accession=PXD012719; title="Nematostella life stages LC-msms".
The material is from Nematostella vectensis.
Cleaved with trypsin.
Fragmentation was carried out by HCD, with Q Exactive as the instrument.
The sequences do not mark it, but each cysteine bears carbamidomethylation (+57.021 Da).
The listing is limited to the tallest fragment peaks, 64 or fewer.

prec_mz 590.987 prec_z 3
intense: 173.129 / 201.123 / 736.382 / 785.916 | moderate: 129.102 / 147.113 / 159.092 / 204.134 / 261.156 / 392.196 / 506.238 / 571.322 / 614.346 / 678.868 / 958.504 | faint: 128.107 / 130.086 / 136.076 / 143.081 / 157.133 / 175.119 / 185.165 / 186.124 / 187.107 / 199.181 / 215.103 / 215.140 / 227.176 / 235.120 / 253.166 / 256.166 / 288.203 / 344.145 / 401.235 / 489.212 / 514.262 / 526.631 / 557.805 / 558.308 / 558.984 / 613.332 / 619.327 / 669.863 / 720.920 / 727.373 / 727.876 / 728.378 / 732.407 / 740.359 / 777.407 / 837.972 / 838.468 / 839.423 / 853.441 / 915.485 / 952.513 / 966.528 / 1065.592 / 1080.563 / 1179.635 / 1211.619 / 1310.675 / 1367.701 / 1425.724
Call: SLVDELRPEIINMGGK
Probability correct: 99%
Mods: none
Elemental formula: C76H131N21O25S
Monoisotopic mass: 1769.9346 Da
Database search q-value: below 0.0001
Source protein: Small ribosomal subunit protein RACK1 (NEMVEDRAFT_v1g167953, A7S9A5)
Organism: Nematostella vectensis
Precursor neutral mass: 1769.939 Da
Peak annotations: 173.129 = a2; 785.916 = y14^2; 736.382 = y13^2; 201.123 = b2; 678.868 = y12^2; 614.346 = y11^2; 129.102 = y1-H2O; 261.156 = y3; 392.196 = y4; 204.134 = y2; 506.238 = y5; 147.113 = y1; 958.504 = y9; 130.086 = y1-NH3; 199.181 = int II-CO; 619.327 = y6; 186.124 = y2-H2O; 215.103 = int VD; 669.863 = y12-H2O^2; 558.308 = y10^2+i; 777.407 = y14-NH3^2; 728.378 = y13-H2O^2+2i; 489.212 = y5-NH3; 344.145 = int VDE; 557.805 = y10^2; 727.876 = y13-H2O^2+i; 732.407 = y7; 227.176 = int II; 514.262 = int DELR; 187.107 = y2-NH3; 727.373 = y13-H2O^2